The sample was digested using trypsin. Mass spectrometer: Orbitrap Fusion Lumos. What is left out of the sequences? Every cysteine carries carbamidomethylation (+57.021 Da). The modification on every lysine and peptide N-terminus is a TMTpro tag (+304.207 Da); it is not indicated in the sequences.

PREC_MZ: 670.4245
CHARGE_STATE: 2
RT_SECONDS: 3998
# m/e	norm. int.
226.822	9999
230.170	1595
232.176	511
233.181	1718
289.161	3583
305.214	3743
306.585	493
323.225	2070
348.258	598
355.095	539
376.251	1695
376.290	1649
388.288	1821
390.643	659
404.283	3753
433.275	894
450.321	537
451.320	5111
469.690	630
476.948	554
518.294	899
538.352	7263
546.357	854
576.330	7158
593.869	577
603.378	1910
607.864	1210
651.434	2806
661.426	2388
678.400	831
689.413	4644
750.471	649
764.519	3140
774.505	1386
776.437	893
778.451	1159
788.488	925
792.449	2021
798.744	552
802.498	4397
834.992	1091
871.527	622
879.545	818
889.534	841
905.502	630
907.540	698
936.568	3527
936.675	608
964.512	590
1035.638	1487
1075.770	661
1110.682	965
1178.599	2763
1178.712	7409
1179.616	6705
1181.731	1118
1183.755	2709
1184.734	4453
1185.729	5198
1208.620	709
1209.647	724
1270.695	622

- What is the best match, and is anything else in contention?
  VGDLISK - 0.99

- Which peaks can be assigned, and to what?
  intact tag 305.214 | a1 376.290 | b1 404.283 | y1 451.320 | y2 538.352 | b3 576.330 | y3 651.434 | precursor-H2O++ 661.426 | b4 689.413 | y4 764.519 | a5 774.505 | b5 802.498 | b6-H2O 871.527 | y5 879.545 | b6 889.534 | y6 936.568

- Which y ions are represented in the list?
  y1, y2, y3, y4, y5 and y6.

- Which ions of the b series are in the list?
  b1, b3, b4, b5 and b6.